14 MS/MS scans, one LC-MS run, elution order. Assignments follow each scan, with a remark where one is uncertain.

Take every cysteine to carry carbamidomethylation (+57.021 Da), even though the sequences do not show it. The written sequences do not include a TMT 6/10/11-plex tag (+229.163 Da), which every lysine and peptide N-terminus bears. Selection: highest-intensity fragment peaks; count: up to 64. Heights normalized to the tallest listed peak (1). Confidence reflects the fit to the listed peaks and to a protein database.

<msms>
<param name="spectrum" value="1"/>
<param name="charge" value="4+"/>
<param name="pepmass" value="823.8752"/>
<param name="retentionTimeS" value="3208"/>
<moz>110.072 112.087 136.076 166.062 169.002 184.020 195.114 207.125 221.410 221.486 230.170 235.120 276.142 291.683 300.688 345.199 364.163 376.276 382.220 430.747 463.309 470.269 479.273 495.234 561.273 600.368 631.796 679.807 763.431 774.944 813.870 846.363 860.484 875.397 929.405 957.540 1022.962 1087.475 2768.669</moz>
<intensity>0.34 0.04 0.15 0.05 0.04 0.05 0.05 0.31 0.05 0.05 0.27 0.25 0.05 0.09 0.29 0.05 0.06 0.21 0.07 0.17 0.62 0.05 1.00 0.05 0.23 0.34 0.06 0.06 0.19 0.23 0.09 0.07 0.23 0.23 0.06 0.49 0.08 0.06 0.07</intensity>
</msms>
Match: DTDSTGS[Phospho]PDRDGM[Oxidation]QPSPHEPPYHSK [65%] / DTDS[Phospho]TGSPDRDGM[Oxidation]QPSPHEPPYHSK [15%] / DTDST[Phospho]GSPDRDGM[Oxidation]QPSPHEPPYHSK [10%]
Assignments for the first candidate:
ion	m/z
y_6 2+	479.273
y_2	463.309
y_6	957.540
y_3	600.368
H immonium	110.072
internal PH-CO	207.125
y_3 2+	300.688
tag ion	230.170
internal PH	235.120
b_3	561.273
y_5	860.484
b_7-H3PO4	875.397
y_1	376.276
y_4	763.431
y_5 2+	430.747
Y immonium	136.076
y_3-H2O 2+	291.683
y_4 2+	382.220
b_11-H3PO4 2+	679.807
internal PHE	364.163
b_9-H3PO4	1087.475
y_6-H2O 2+	470.269
b_1	345.199
internal PP	195.114
internal PPYH	495.234
R-NH3 immonium	112.087

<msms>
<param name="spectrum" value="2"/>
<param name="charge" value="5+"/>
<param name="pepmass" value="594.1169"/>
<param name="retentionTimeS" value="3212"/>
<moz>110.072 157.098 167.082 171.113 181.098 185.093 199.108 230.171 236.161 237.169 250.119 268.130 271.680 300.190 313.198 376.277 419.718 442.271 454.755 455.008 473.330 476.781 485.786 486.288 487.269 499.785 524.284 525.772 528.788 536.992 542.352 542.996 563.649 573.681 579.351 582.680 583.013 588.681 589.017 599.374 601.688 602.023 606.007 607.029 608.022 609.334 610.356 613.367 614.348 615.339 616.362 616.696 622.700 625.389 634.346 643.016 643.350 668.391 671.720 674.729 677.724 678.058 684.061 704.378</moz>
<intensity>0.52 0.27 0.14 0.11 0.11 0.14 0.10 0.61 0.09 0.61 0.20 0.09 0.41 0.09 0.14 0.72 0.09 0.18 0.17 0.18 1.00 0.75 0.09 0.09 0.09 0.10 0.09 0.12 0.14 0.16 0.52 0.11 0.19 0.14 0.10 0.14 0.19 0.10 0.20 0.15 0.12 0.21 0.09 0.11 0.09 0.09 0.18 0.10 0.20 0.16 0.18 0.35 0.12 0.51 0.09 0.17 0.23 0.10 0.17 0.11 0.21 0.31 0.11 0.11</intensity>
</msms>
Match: AQGQIRS[Phospho]PTKTHTPSPTS[Phospho]PK [65%] / AQGQIRSPTKTHT[Phospho]PSPTS[Phospho]PK [10%] / AQGQIRSPTKTHTPS[Phospho]PTS[Phospho]PK [10%] / other [15%]
Assignments for the first candidate:
ion	m/z
y_2	473.330
b_7-H3PO4 2+	476.781
y_1	376.277
y_2 2+	237.169
tag ion	230.171
H immonium	110.072
y_3-H3PO4	542.352
y_3-H3PO4 2+	271.680
b_4	614.348
b_6 2+	442.271
b_12 3+	615.339
b_7 2+	525.772
b_3	486.288
y_5 2+	419.718

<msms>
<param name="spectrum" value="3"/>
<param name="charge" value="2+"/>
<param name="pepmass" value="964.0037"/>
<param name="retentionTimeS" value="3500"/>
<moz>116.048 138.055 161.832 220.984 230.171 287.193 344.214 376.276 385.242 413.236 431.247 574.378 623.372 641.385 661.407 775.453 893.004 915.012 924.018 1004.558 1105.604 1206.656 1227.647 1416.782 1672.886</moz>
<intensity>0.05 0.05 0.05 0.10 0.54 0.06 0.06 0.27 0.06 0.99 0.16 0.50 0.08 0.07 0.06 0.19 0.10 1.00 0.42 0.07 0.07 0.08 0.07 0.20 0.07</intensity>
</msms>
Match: GGS[Phospho]PLTTTQGGSPTK [98%]
PTMs: phosphorylation on S3
Mass error: +3.3 ppm
Explained intensity: 78%
Assignments:
ion	m/z
precursor-H3PO4 2+	915.012
b_3-H3PO4	413.236
tag ion	230.171
y_3	574.378
y_1	376.276
y_12	1416.782
y_6	775.453
b_5-H3PO4	623.372
y_10	1206.656
y_8	1004.558
y_9	1105.604
y_4	661.407
b_2	344.214
b_1	287.193

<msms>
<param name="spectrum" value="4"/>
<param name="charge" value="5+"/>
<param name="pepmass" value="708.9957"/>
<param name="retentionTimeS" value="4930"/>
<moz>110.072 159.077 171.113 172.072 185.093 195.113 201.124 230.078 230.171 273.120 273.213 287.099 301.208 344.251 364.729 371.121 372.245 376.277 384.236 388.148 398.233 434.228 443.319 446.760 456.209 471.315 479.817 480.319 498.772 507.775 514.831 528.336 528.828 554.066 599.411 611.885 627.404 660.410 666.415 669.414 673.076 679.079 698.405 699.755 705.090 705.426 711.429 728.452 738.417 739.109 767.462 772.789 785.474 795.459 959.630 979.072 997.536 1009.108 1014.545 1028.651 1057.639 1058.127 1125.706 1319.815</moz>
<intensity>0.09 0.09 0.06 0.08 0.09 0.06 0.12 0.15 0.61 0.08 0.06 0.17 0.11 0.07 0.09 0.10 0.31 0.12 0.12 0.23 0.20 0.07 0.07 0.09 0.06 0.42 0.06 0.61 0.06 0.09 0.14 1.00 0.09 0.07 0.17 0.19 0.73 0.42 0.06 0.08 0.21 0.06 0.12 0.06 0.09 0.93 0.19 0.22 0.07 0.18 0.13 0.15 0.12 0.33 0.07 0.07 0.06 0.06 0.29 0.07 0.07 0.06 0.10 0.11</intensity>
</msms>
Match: AAVGVTGNDITTPPNKEPPPS[Phospho]PEKK [99%]
PTMs: phosphorylation on S21
Mass error: +0.3 ppm
Explained intensity: 69%
Assignments:
ion	m/z
b_4	528.336
b_5	627.404
tag ion	230.171
y_4 2+	480.319
y_8-H3PO4 2+	660.410
b_3	471.315
internal PPNKE	795.459
b_2	372.245
b_9	1014.545
internal TGND	388.148
b_6	728.452
y_7-H3PO4 2+	611.885
a_5	599.411
internal GND	287.099
internal ND	230.078
y_5-H3PO4 2+	514.831
b_7-H2O	767.462
y_1	376.277
internal VT	201.124
internal PNKE	698.405
b_7	785.474
b_1	301.208
y_8-H3PO4	1319.815
y_6-H3PO4	1125.706
internal TG	159.077
internal GN	172.072
internal TGN	273.120
a_3	443.319
y_4	959.630
y_13-H3PO4 2+	1057.639
y_5-H3PO4	1028.651
a_2	344.251
a_1	273.213
internal AV	171.113
internal PP	195.113
internal PPNK	666.415
y_12-H3PO4 2+	1009.108

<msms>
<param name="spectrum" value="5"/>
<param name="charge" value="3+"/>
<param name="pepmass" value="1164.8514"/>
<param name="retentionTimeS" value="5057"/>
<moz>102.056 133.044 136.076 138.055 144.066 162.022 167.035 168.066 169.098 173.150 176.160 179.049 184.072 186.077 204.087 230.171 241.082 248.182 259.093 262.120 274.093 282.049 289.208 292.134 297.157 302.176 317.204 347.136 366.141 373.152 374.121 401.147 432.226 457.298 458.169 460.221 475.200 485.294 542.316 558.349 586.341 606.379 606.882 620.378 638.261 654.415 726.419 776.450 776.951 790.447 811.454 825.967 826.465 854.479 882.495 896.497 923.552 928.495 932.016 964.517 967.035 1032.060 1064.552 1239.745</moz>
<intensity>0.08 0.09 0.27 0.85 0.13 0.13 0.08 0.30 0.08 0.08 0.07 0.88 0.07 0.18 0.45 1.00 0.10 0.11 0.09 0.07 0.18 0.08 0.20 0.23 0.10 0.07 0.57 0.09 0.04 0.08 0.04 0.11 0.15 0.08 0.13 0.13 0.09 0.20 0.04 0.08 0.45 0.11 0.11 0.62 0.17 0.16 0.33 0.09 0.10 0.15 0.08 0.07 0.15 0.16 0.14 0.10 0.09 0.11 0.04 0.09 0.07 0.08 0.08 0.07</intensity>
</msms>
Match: SPATPQAKPDGAAGM[Oxidation]AAEEEEDEYS[Phospho]GGLC [90%] / SPATPQAKPDGAAGM[Oxidation]AAEEEEDEY[Phospho]SGGLC [10%]
PTMs: oxidation on M15 and phosphorylation on S25
Mass error: +4.9 ppm
Explained intensity: 58%
Assignments for the first candidate:
ion	m/z
tag ion	230.171
y_1	179.049
b_8 2+	620.378
b_1	317.204
b_4	586.341
b_10 2+	726.419
Y immonium	136.076
y_2	292.134
b_3	485.294
a_1	289.208
y_6-H3PO4	638.261
b_14 2+	854.479
internal PQAK	654.415
b_12 2+	790.447
b_7	882.495
internal PQA	297.157
internal EE-H2O	241.082
y_5-H3PO4	475.200
internal EE	259.093
C(cam) immonium	133.044
E immonium	102.056
b_6	811.454
a_4	558.349
a_3	457.298
internal PA	169.098
internal S[Phospho]GG	282.049
b_13 2+	825.967
b_8	1239.745
internal EED	374.121

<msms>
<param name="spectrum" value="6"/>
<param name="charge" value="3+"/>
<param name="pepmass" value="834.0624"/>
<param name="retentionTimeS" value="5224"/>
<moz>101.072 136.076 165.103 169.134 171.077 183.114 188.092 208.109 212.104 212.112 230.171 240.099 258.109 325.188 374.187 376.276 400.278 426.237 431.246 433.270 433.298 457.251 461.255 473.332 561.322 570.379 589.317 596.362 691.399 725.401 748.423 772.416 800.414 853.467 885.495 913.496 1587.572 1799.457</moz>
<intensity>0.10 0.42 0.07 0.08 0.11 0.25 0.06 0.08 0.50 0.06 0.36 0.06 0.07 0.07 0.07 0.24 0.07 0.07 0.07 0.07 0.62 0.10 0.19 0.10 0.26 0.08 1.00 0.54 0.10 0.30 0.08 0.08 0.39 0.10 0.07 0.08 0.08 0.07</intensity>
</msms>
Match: GSSQPNLS[Phospho]TSYSEQEYGK [35%] / GSSQPNLSTS[Phospho]YSEQEYGK [20%] / GSSQPNLSTSYS[Phospho]EQEYGK [15%] / GSSQPNLST[Phospho]SYSEQEYGK [15%] / other [15%]
Assignments for the first candidate:
ion	m/z
b_4	589.317
y_2	433.298
y_3	596.362
internal PN	212.104
Y immonium	136.076
b_6	800.414
tag ion	230.171
y_4	725.401
a_4	561.322
y_1	376.276
b_3	461.255
y_5	853.467
Q immonium	101.072
b_7	913.496
a_6	772.416
internal EQ	258.109
a_7	885.495
internal PNL	325.188
internal EQ-H2O	240.099

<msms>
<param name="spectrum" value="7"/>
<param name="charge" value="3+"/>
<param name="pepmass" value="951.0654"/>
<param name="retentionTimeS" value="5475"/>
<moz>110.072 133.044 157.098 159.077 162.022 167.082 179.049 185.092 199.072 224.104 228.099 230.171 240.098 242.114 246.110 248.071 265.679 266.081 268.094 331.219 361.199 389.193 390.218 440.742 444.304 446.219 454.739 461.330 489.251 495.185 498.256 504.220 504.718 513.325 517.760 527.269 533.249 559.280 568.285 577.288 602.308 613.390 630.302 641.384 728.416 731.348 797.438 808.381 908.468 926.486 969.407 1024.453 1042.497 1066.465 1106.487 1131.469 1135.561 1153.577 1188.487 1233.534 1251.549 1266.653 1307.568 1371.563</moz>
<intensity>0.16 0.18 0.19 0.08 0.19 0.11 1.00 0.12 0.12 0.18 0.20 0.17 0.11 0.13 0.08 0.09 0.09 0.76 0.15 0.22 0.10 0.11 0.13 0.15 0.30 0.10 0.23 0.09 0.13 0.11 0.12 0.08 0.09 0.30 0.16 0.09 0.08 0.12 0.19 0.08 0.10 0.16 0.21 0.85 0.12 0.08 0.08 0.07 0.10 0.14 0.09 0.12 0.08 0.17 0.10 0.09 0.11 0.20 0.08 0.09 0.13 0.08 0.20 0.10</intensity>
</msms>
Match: TLS[Phospho]QSS[Phospho]ESGTLPSGPPGHTM[Oxidation]EVSC [60%] / TLS[Phospho]QSSES[Phospho]GTLPSGPPGHTM[Oxidation]EVSC [10%] / TLS[Phospho]QSSESGT[Phospho]LPSGPPGHTM[Oxidation]EVSC [10%] / other [20%]
Assignments for the first candidate:
ion	m/z
y_1	179.049
b_4-H3PO4	641.384
y_2	266.081
b_3-H3PO4	513.325
b_2	444.304
b_1	331.219
internal SGT-H2O	228.099
y_13-CH4SO	1307.568
C(cam) immonium	133.044
internal PSG-H2O	224.104
y_10-CH4SO	1066.465
tag ion	230.171
H immonium	110.072
internal PSG	242.114
b_7-H3PO4	1024.453
b_5-H3PO4	728.416
internal PPGH	389.193
y_13	1371.563
y_2-H2O	248.071
y_9-CH4SO	969.407
internal SGT	246.110
b_5-H2O	808.381

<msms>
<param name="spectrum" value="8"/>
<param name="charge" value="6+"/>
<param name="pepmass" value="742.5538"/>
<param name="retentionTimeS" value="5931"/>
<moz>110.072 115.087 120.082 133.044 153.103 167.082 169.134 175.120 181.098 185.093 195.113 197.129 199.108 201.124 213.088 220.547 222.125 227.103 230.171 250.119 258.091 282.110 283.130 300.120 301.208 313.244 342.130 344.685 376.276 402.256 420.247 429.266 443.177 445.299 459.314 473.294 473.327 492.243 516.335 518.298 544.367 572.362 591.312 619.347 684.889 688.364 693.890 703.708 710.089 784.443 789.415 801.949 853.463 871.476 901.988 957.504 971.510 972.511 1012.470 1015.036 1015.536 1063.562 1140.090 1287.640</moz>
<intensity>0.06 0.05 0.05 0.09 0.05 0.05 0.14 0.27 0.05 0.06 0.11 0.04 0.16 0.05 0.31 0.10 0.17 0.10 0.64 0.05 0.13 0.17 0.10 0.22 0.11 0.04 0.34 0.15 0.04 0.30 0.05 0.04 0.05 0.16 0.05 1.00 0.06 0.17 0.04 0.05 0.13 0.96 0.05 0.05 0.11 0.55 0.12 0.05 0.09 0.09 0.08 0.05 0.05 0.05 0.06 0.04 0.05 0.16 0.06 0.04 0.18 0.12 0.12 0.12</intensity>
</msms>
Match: ATAVPDSLCKTPEDIST[Phospho]PPEGTKPCLQTPVTSER [80%] / ATAVPDSLCKTPEDIS[Phospho]TPPEGTKPCLQTPVTSER [20%]
Assignments for the first candidate:
ion	m/z
b_3	473.294
b_4	572.362
tag ion	230.171
y_6	688.364
internal PED	342.130
internal PD	213.088
b_2	402.256
y_1	175.120
internal PDS	300.120
y_4	492.243
internal PDS-H2O	282.110
a_3	445.299
internal TP	199.108
b_14 2+	972.511
y_6 2+	344.685
internal VP-CO	169.134
internal PC	258.091
a_4	544.367
y_17 2+	1063.562
y_11	1287.640
b_1	301.208
internal PP	195.113
internal PE	227.103
C(cam) immonium	133.044
b_6	784.443
y_7	789.415
y_14 2+	901.988
internal PD-CO	185.093
y_5	591.312
internal TP-H2O	181.098
b_11 2+	801.949
internal CK	518.298
internal TPED	443.177
internal CKT	619.347
internal KT	459.314
b_7-H2O	853.463
b_7	871.476
internal SL	201.124
internal VP	197.129
internal GTK	516.335
y_15-H2O 2+	957.504
y_16 2+	1015.036

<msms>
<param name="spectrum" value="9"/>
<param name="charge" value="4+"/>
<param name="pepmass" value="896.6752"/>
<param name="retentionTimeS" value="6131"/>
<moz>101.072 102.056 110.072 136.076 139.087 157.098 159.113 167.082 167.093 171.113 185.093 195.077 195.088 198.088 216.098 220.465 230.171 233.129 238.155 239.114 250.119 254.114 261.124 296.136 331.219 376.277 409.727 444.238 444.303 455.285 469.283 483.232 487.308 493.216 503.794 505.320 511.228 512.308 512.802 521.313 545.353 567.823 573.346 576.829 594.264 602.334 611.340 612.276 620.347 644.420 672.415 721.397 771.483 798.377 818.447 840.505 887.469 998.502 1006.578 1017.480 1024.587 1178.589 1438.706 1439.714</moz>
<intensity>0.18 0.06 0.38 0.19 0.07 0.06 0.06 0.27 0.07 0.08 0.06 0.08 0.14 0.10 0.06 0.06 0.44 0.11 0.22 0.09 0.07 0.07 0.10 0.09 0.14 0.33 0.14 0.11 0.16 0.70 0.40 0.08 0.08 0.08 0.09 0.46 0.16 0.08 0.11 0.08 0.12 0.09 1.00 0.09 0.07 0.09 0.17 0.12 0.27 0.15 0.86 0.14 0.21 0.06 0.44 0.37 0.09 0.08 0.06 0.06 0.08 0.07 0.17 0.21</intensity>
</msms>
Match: TLEVVS[Phospho]PSQSVTGSAGHTPYYQS[Phospho]PTDEK [98%]
PTMs: phosphorylation on S6 and phosphorylation on S23
Mass error: +4.0 ppm
Explained intensity: 71%
Assignments:
ion	m/z
b_3	573.346
b_4	672.415
y_2	505.320
tag ion	230.171
y_5	818.447
H immonium	110.072
b_6-H3PO4	840.505
y_1	376.277
internal PS-H2O	167.082
y_3	620.347
y_10-H3PO4 isotope	1439.714
b_5	771.483
Y immonium	136.076
Q immonium	101.072
y_10-H3PO4	1438.706
b_2	444.303
a_4	644.420
y_5 2+	409.727
b_1	331.219
y_4	721.397
internal GH	195.088
a_3	545.353
internal PY-CO	233.129
y_6-H3PO4 2+	444.238
internal SQ-H2O	198.088
internal PY	261.124
y_3-H2O	602.334
internal GHT	296.136
internal HT	239.114
y_6-H3PO4	887.469
y_2-H2O	487.308
b_8-H3PO4	1024.587
y_8-H3PO4	1178.589
internal GH-CO	167.093
internal SQ	216.098
E immonium	102.056
internal PS-CO	157.098
internal PS	185.093

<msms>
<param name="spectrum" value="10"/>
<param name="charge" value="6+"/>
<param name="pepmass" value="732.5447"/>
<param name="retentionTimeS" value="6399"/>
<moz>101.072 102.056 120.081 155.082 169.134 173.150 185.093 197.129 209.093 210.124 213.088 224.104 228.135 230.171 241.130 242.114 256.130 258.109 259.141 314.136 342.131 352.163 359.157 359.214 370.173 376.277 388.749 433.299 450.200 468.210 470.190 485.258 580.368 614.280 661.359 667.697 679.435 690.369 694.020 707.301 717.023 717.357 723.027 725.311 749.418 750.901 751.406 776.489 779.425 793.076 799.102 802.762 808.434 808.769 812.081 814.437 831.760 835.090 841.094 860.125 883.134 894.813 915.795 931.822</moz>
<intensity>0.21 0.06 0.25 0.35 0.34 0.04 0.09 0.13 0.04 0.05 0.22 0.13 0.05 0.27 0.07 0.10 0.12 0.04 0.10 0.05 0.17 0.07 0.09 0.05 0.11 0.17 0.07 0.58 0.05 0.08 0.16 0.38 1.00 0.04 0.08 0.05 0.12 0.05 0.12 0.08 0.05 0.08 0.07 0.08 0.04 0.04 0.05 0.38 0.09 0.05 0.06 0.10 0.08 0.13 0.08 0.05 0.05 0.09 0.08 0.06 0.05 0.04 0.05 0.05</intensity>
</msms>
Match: EGS[Phospho]PLKEESLAREDSPLGSPGSQPGTPDEQPVFGK [75%] / EGSPLKEESLAREDS[Phospho]PLGSPGSQPGTPDEQPVFGK [5%] / EGSPLKEESLAREDSPLGS[Phospho]PGSQPGTPDEQPVFGK [5%] / other [15%]
Assignments for the first candidate:
ion	m/z
y_3	580.368
y_2	433.299
b_3-H3PO4	485.258
y_5	776.489
internal PG	155.082
internal PV-CO	169.134
tag ion	230.171
F immonium	120.081
internal PD	213.088
Q immonium	101.072
y_1	376.277
internal PDE	342.131
internal PDEQ	470.190
internal GSP-H2O	224.104
internal PV	197.129
internal PGT	256.130
y_4	679.435
b_14 3+	694.020
internal PGSQ	370.173
internal GSP	242.114
internal SP	185.093
b_19 3+	841.094
internal PGTPD	468.210
b_18 3+	812.081
b_15 3+	723.027
y_5 2+	388.749
E immonium	102.056
b_17 3+	793.076
y_12 2+ isotope	751.406
b_1	359.214
internal TPD	314.136
y_12 2+	750.901
internal EQ	258.109

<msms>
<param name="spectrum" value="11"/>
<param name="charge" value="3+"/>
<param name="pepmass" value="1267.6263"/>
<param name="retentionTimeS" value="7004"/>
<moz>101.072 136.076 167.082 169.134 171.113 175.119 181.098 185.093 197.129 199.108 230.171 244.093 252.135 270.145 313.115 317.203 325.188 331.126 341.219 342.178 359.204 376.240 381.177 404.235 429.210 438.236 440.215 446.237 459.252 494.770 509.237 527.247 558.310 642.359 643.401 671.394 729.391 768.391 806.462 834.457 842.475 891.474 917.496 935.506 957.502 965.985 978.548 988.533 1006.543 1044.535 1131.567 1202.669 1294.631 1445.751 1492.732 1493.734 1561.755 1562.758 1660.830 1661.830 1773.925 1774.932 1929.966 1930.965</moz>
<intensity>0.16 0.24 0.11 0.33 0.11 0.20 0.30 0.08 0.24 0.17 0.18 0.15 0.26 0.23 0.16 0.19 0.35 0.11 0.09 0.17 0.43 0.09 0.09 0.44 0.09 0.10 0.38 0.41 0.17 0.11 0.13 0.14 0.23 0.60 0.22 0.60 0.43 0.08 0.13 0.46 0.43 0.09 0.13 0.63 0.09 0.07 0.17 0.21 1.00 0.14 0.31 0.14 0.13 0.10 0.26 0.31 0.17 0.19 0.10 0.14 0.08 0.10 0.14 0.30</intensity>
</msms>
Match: SSPGLYTAPVQDSLQPTAVS[Phospho]PTYSSDISPVSPSR [95%]
PTMs: phosphorylation on S20
Mass error: +4.6 ppm
Explained intensity: 94%
Assignments:
ion	m/z
b_8	1006.543
b_7	935.506
b_5	671.394
y_6	642.359
b_6	834.457
b_2	404.235
y_3	359.204
y_7	729.391
y_8	842.475
y_4	446.237
internal PVQD	440.215
internal PVQ	325.188
internal PV-CO	169.134
y_14 isotope	1493.734
y_11	1131.567
internal PT-H2O	181.098
y_19-H3PO4 isotope	1930.965
y_14	1492.732
internal TAP-H2O	252.135
internal PV	197.129
Y immonium	136.076
b_4	558.310
internal TAP	270.145
a_5	643.401
b_8-H2O	988.533
y_1	175.119
b_1	317.203
y_15-H3PO4 isotope	1562.758
tag ion	230.171
y_3-NH3	342.178
internal PT	199.108
a_8	978.548
y_15-H3PO4	1561.755
Q immonium	101.072
internal QDS-H2O	313.115
internal QD	244.093
y_16-H3PO4 isotope	1661.830
b_10	1202.669
y_19-H3PO4	1929.966
internal PVQDS	527.247
y_10	1044.535
y_12	1294.631
b_7-H2O	917.496
a_6	806.462
internal GL	171.113
internal QDS	331.126
internal SP-H2O	167.082
b_12	1445.751
y_16-H3PO4	1660.830
b_15 isotope	1774.932
y_9	957.502
a_2	376.240
y_4-NH3	429.210
b_15	1773.925
internal SP	185.093

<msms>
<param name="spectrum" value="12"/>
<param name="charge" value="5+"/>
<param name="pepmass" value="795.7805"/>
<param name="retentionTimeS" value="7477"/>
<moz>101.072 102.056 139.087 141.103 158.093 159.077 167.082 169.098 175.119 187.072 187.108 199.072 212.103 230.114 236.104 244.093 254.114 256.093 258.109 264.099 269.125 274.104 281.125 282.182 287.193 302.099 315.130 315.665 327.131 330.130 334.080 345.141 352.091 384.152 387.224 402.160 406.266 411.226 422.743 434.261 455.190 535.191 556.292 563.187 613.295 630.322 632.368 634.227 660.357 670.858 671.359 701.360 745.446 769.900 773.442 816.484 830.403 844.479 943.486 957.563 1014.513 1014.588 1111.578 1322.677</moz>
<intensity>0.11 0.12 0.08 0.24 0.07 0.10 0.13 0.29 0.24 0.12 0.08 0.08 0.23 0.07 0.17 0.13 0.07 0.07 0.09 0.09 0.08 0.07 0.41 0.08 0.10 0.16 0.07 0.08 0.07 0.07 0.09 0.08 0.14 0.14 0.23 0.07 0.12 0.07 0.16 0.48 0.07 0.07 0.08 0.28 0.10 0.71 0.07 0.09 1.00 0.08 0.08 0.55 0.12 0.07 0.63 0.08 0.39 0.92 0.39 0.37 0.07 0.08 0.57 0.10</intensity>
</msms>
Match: GFPELALGT[Phospho]QDAGSEGAADDVAPSSPNPALEAPTQER [50%] / GFPELALGTQDAGSEGAADDVAPSS[Phospho]PNPALEAPTQER [25%] / GFPELALGTQDAGSEGAADDVAPS[Phospho]SPNPALEAPTQER [5%] / GFPELALGTQDAGS[Phospho]EGAADDVAPSSPNPALEAPTQER [5%]
Assignments for the first candidate:
ion	m/z
b_4	660.357
b_6	844.479
y_5	630.322
b_5	773.442
y_10	1111.578
y_6	701.360
b_2	434.261
y_8	943.486
y_7	830.403
b_7	957.563
internal AP	169.098
y_1	175.119
internal AP-CO	141.103
internal PN	212.103
internal ADD	302.099
internal QD	244.093
a_2	406.266
a_5	745.446
internal DA	187.072
E immonium	102.056
Q immonium	101.072
y_12	1322.677
y_5-NH3	613.295
b_1	287.193
internal DA-CO	159.077
internal QE	258.109
internal AGSE	345.141
b_8	1014.588
y_10 2+	556.292
internal PAL	282.182
a_6	816.484
y_5 2+	315.665
internal TQ	230.114
internal GSE	274.104
internal DDV	330.130
internal GSE-H2O	256.093
internal QDA	315.130
internal PELA	411.226
y_1-NH3	158.093

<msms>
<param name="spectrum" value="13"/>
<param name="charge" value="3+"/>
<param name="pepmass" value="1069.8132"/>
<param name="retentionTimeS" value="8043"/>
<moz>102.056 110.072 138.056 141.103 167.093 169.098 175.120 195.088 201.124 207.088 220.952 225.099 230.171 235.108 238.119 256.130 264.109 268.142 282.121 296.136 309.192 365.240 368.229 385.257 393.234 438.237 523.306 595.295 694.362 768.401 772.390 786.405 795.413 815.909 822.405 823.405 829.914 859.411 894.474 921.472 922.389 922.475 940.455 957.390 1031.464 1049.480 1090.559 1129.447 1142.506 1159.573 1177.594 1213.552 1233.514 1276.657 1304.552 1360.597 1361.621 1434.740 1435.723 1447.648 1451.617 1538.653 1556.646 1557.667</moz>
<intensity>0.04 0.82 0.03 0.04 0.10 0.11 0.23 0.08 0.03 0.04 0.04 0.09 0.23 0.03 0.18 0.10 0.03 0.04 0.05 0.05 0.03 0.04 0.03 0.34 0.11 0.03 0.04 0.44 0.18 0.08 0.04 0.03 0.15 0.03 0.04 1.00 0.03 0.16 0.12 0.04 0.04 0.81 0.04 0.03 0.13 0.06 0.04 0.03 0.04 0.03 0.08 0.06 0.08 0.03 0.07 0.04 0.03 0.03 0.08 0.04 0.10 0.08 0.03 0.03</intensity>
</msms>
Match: YSDVEVPASVTGHSFASDGDSGTCS[Phospho]PLR [85%] / YSDVEVPASVTGHSFASDGDSGT[Phospho]CSPLR [10%]
PTMs: phosphorylation on S25
Mass error: +3.5 ppm
Explained intensity: 87%
Assignments for the first candidate:
ion	m/z
b_5	823.405
H immonium	110.072
b_6	922.475
b_3	595.295
y_3	385.257
tag ion	230.171
y_1	175.120
b_4	694.362
internal PAS-H2O	238.119
y_8-H3PO4	859.411
a_5	795.413
y_10-H3PO4	1031.464
a_6	894.474
b_1	393.234
internal PA	169.098
internal GH-CO	167.093
internal PAS	256.130
y_14-H3PO4	1451.617
internal HS	225.099
b_9	1177.594
y_12-H3PO4	1233.514
y_15-H3PO4	1538.653
internal GH	195.088
y_13-H3PO4	1304.552
internal GHS	282.121
internal TGH	296.136
internal HS-H2O	207.088
E immonium	102.056
a_1	365.240
internal PA-CO	141.103
b_8	1090.559
y_3-NH3	368.229
y_10	1129.447
b_9-H2O	1159.573
b_13 2+	786.405
internal SF	235.108
b_12	1434.740
b_10	1276.657
internal VT	201.124
b_14 2+	829.914
internal GHS-H2O	264.109
y_8	957.390

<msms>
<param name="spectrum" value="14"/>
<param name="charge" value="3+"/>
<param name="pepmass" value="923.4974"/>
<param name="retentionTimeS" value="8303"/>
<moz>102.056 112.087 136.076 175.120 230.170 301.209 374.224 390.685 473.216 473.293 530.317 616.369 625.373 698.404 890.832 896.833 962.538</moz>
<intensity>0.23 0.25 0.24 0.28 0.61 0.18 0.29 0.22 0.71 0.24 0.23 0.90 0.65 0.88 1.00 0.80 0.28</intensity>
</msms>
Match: GSVGPAPSLSELDLRPPSPINLS[Phospho]R [45%] / GSVGPAPSLSELDLRPPS[Phospho]PINLSR [35%] / GSVGPAPS[Phospho]LSELDLRPPSPINLSR [5%] / other [15%]
Assignments for the first candidate:
ion	m/z
precursor-H3PO4 3+	890.832
y_11-H3PO4 2+	616.369
b_6	698.404
tag ion	230.170
b_2	374.224
y_1	175.120
y_9-H3PO4	962.538
R-NH3 immonium	112.087
b_3	473.293
E immonium	102.056
b_4	530.317

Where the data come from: This one is from Mus musculus. Sample details: method: TMT labelled, phosphopeptide enrichment, LC-MS/MS. The protease here was trypsin. MS/MS fragmentation: HCD.